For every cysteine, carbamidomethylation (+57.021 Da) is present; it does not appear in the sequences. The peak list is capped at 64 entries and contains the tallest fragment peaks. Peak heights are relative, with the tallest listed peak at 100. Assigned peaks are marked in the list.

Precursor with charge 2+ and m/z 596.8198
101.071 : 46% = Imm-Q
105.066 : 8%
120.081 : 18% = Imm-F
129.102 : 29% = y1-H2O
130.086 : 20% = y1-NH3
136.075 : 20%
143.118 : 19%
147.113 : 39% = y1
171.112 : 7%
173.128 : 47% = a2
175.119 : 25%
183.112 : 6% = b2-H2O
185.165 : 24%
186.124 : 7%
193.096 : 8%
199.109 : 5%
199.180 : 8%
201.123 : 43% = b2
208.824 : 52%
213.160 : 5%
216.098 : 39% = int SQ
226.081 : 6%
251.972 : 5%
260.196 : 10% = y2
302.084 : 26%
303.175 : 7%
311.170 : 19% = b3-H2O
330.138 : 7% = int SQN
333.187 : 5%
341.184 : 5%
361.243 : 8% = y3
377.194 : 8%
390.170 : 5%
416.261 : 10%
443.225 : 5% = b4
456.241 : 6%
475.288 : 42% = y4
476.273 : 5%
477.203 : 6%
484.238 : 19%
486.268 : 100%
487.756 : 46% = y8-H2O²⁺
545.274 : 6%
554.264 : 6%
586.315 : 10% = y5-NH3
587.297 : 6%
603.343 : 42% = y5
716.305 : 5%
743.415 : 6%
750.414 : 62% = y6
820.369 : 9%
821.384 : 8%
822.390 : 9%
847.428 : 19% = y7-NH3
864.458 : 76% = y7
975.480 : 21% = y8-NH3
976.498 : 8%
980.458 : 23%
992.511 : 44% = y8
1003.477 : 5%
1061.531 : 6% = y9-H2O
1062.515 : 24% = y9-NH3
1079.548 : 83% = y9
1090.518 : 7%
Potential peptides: {"ISQNFQNTLK": "99%"}
Calculated mass: 1191.6248 Da
Share of listed intensity explained: 62%
Cleavages seen: 9 of 9
Protein match: Glycosyl transferase family 2 (BSQ49_06795, A0A3S6QPL5)
Taxon: Liquorilactobacillus hordei
Neutral mass: 1191.625 Da

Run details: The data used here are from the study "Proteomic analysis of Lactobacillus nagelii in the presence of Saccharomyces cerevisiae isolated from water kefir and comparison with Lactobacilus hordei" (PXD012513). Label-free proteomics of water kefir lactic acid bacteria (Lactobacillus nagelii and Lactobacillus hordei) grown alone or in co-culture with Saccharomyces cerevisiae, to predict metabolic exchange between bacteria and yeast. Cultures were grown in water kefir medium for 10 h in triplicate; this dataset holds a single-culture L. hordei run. Conditions of this sample: organism: Liquorilactobacillus hordei; strain: TMW 1.1822; material: whole culture cells; treatment: none (single culture); time: 10 hour; medium: water kefir medium. Cleaved with trypsin. Fragmentation: HCD; instrument: Q Exactive HF.